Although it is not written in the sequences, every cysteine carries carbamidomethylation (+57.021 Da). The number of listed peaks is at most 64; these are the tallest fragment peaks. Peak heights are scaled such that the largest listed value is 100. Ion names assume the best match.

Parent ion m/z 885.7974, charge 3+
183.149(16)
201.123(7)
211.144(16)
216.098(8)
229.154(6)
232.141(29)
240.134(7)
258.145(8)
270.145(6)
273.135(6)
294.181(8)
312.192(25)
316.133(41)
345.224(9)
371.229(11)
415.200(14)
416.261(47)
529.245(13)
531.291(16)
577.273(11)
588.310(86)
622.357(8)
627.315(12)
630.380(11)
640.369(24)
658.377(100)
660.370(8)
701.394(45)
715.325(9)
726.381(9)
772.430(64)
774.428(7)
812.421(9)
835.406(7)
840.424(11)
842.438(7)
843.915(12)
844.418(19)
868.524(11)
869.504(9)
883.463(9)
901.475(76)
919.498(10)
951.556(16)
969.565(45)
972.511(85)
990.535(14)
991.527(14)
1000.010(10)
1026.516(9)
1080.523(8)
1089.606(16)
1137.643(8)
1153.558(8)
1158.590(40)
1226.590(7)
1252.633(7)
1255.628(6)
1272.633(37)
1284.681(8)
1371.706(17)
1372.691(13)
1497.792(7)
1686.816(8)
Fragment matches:
232.14: y2
345.22: y3
416.26: y4
531.29: y5
588.31: y6
701.39: y7
772.43: y8
901.48: y9
972.51: y10
1158.59: y11
1272.63: y12
1371.71: y13
1686.82: y16
843.92: y16^2+
258.15: b2
371.23: b3
658.38: b6
969.57: b9
1137.64: b11
1284.68: b12
1497.79: b14
842.44: b15^2+
883.46: y9-H2O
835.41: y16-NH3^2+
240.13: b2-H2O
640.37: b6-H2O
951.56: b9-H2O
630.38: a6
183.15: int(PL-CO)
201.12: int(LS)
211.14: int(PL)
270.15: int(TPA)
294.18: int(PLT-H2O)
312.19: int(PLT)
316.13: int(PAM(ox))
415.20: int(PAM(ox)V)
529.25: int(PAM(ox)VN)
627.32: int(PLTPAM(ox))
715.33: int(PAM(ox)VNW)
844.42: y16^2+ isotope
Matches:
  KELSTVPLTPAM(ox)VNWAEALGDAIGR	secure
Modified residues: oxidation on M12; Intensity explained: 82%; Cleavages seen: 17 of 24; Taxon: Myxococcus xanthus; Neutral mass: 2654.370 Da; Stretches of unproven order: K1-E2, S4-V6, P7-T9, P10-A11, G24-R25

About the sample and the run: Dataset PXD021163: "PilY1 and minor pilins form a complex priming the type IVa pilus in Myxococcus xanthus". The sample derives from Myxococcus xanthus DK 1622. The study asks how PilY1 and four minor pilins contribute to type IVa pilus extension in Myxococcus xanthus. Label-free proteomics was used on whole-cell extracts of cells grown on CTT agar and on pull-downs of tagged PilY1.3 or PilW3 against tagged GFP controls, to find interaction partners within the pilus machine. Sample details: strain: DK1622 derivative. Digestion: trypsin. Tandem mass spectra were obtained on Q Exactive.